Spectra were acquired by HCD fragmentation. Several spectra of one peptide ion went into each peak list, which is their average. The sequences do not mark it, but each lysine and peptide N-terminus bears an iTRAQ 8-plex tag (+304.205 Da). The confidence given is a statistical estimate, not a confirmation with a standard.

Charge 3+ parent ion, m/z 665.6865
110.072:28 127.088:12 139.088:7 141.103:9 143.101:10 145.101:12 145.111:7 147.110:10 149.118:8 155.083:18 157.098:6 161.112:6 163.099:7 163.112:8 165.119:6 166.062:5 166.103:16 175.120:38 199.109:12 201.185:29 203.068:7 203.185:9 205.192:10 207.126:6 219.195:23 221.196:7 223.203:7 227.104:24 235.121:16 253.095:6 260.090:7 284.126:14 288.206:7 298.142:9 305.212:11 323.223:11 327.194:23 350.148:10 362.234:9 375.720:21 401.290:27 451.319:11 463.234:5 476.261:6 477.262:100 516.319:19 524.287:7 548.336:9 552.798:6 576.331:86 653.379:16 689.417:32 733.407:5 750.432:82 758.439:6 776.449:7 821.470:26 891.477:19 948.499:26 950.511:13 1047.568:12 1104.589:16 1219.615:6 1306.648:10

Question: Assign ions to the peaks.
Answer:
175.12  y1+ +R
288.21  y2+ +L
401.29  y3+ +I
516.32  y4+ +D
653.38  y5+ +H
327.19  y5++
750.43  y6+ +P
375.72  y6++
821.47  y7+ +A
950.51  y8+ +E
1047.57  y9+ +P
524.29  y9++
1104.59  y10+ +G
552.80  y10++
1219.62  y11+ +D
1306.65  y12+ +S
362.23  b1+ +G
477.26  b2+ +D
576.33  b3+ +V
689.42  b4+ +I
776.45  b5+ +S
891.48  b6+ +D
948.50  b7+ +G
733.41  y6-NH3+
758.44  b5-H2O+
548.34  a3+
127.09  int GP-CO
155.08  int GP
199.11  int PE-CO
203.07  int SD
207.13  int PH-CO
227.10  int PE
235.12  int PH
253.10  int HD
260.09  int SDG
284.13  int GPE
298.14  int PEA
350.15  int PHD
463.23  int PHDI
110.07  Imm-H
305.21  tag ion

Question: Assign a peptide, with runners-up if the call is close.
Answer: GDVISDGPEAPHDILR
Probability correct: 99%

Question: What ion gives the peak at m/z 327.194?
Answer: m/z 327.194 is y5++: the last 5 residues (HDILR), charge 2+.

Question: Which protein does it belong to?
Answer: DNA-directed RNA polymerase subunit beta' (rpoC, P0A8T7), residues 1207 to 1222.